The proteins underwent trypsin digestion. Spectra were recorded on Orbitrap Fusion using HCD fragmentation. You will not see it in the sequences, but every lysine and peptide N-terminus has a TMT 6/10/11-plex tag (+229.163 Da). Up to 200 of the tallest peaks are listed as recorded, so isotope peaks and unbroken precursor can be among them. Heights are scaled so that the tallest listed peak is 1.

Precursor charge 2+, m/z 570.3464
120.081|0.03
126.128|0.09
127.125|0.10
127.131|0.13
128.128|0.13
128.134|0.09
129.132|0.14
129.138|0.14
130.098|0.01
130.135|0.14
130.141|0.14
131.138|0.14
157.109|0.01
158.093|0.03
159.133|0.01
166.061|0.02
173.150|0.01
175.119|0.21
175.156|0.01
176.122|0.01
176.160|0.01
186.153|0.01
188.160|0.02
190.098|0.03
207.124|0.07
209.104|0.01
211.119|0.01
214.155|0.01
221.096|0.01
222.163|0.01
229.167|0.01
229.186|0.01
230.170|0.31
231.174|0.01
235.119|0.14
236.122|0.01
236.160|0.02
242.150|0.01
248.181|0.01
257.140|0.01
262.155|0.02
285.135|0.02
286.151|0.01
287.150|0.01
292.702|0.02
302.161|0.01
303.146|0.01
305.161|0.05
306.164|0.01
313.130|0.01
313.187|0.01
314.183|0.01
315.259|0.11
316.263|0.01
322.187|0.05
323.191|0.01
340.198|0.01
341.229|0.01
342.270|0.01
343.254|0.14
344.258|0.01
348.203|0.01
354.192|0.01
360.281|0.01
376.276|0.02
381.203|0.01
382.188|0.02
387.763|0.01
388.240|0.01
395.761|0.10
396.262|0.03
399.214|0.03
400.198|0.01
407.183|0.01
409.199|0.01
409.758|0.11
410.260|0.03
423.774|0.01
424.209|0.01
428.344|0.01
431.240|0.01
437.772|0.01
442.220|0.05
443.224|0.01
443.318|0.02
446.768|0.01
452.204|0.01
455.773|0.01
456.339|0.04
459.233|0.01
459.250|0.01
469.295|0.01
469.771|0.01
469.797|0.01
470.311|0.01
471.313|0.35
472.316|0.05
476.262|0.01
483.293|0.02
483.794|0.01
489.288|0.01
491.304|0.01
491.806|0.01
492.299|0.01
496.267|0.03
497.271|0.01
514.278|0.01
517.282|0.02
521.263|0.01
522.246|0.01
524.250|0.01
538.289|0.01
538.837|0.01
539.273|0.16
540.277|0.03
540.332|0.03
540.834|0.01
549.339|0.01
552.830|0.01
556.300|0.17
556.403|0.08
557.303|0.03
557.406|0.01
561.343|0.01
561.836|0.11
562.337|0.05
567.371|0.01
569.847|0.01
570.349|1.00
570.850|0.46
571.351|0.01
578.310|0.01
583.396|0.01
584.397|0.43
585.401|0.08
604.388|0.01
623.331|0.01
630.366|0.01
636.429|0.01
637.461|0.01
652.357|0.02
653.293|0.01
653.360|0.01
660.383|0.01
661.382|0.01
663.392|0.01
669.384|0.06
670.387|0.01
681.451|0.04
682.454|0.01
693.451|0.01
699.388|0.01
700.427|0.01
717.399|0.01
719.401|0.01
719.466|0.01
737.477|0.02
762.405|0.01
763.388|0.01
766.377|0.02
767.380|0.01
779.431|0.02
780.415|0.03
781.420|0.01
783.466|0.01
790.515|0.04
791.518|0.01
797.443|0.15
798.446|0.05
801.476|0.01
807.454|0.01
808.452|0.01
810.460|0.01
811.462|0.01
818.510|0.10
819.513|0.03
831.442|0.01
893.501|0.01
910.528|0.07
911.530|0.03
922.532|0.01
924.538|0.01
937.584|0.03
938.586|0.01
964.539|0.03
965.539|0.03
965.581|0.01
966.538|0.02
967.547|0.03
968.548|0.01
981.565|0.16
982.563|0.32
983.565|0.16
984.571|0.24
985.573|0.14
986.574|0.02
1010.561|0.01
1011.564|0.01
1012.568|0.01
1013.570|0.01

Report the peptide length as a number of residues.
A total of 7 residues.

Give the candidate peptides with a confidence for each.
IQLPHFR (firm, 99%)

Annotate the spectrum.
F immonium	120.081
reporter ion	126.128
reporter ion	127.125
reporter ion	127.131
reporter ion	128.128
reporter ion	128.134
reporter ion	129.132
reporter ion	129.138
reporter ion	130.135
reporter ion	130.141
reporter ion	131.138
y1-H2O	157.109
y1-NH3	158.093
y1	175.119
y1 isotope	176.122
internal PH-CO	207.124
internal QL-CO	214.155
tag ion	230.170
tag ion isotope	231.174
internal PH	235.119
internal PH isotope	236.122
internal QL	242.150
internal HF-CO	257.140
internal HF	285.135
y2-NH3	305.161
y2-NH3 isotope	306.164
a1	315.259
a1 isotope	316.263
y2	322.187
y2 isotope	323.191
b1	343.254
b1 isotope	344.258
internal LPH	348.203
internal PHF	382.188
b5++	409.758
b5++ isotope	410.260
y3-NH3	442.220
y3-NH3 isotope	443.224
a2	443.318
y3	459.250
b2	471.313
b2 isotope	472.316
internal QLPH	476.262
b6++	483.293
b6++ isotope	483.794
y4-H2O	538.289
y4-NH3	539.273
y4-NH3 isotope	540.277
y4	556.300
a3	556.403
y4 isotope	557.303
a3 isotope	557.406
parent-H2O++	561.343
parent-NH3++	561.836
parent-NH3++ isotope	562.337
b3-NH3	567.371
parent++	570.349
parent++ isotope	570.850
parent++ 2nd isotope	571.351
b3	584.397
b3 isotope	585.401
y5-NH3	652.357
y5-NH3 isotope	653.360
y5	669.384
y5 isotope	670.387
b4	681.451
b4 isotope	682.454
y6-NH3	780.415
y6-NH3 isotope	781.420
a5	790.515
a5 isotope	791.518
y6	797.443
y6 isotope	798.446
b5-NH3	801.476
b5	818.510
b5 isotope	819.513
a6	937.584
a6 isotope	938.586
b6	965.581